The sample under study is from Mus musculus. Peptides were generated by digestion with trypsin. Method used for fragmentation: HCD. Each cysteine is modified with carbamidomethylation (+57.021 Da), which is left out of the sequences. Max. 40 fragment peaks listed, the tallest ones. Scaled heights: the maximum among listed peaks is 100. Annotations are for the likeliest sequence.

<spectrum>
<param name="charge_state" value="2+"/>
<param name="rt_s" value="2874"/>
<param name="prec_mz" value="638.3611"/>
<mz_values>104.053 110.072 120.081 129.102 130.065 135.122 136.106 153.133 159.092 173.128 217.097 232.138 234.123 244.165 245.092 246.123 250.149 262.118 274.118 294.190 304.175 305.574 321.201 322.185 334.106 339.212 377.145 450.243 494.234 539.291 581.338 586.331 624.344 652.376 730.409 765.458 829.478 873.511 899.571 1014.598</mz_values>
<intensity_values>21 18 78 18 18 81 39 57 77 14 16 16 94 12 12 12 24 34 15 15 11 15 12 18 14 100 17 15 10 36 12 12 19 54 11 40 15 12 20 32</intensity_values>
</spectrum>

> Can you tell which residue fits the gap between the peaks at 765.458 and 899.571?
Delta = 134.113; match: lysine (K) with a heavy SILAC label (residue mass 134.115).

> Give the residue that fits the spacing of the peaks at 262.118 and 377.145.
With a residue mass of 115.027, aspartate (D) matches the gap of 115.027.

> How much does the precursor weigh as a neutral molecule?
In daltons, 1274.708, from (m/z − 1.00728) × 2.

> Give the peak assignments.
| m/z | ion |
|---|---|
| 153.133 | y(1) +K(+6) |
| 339.212 | y(2) +W |
| 539.291 | y(4) +AE |
| 652.376 | y(5) +L |
| 765.458 | y(6) +I |
| 899.571 | y(7) +K(+6) |
| 1014.598 | y(8) +D |
| 581.338 | y(9)(2+) +F |
| 262.118 | b(2) +NF |
| 377.145 | b(3) +D |
| 624.344 | b(5) +K(+6)I |
| 135.122 | y(1)-H2O |
| 136.106 | y(1)-NH3 |
| 321.201 | y(2)-H2O |
| 322.185 | y(2)-NH3 |
| 450.243 | y(3)-H2O |
| 245.092 | b(2)-NH3 |
| 494.234 | b(4)-NH3 |
| 234.123 | a(2) |
| 250.149 | int(DK(+6)) |
| 120.081 | F immonium |
| 159.092 | W immonium |

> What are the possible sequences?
{"NFDK(+6)ILAEWK(+6)": "99%"}

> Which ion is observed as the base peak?
Peak m/z 339.212 -> y(2): the last 2 residues (WK), charge 1+.